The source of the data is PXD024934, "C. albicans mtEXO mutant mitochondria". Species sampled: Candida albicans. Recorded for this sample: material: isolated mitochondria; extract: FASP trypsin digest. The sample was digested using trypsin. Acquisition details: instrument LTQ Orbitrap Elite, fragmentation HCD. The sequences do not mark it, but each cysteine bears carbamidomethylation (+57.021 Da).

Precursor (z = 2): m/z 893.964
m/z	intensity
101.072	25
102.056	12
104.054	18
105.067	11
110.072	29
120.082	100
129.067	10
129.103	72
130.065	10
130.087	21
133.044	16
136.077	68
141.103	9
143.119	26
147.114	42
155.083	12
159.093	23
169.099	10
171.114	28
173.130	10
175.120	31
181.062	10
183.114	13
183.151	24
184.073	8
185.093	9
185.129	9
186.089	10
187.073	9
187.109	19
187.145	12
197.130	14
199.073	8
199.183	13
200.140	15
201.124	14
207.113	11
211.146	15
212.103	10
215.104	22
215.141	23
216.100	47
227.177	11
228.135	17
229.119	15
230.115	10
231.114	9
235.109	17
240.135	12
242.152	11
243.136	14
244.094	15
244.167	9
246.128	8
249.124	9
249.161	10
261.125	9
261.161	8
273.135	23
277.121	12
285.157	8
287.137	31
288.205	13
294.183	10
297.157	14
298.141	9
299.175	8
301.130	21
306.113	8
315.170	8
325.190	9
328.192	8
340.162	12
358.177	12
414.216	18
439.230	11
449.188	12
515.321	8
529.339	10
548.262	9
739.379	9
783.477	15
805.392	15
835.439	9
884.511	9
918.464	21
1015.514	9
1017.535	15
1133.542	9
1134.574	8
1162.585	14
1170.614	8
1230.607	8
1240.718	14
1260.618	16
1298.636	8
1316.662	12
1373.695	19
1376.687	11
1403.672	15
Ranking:
#1 NWILDQVIQQAESSR: high, 90%
Mods: none
Chemical formula: C77H123N23O26
Matched intensity: 15%
Bond coverage: 7 of 14
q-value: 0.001
Taxon: Candida albicans
Neutral mass: 1785.913 Da
Residues whose order the peaks leave open: N1-W2, D5-Q6, Q9-S14
Peak assignments:
- Imm-Q, 101.072
- Imm-E, 102.056
- Imm-W, 159.093
- y1, 175.120
- a2, 273.135
- b2, 301.130
- b3, 414.216
- y7, 805.392
- y8, 918.464
- y9, 1017.535
- y11, 1260.618
- y12, 1373.695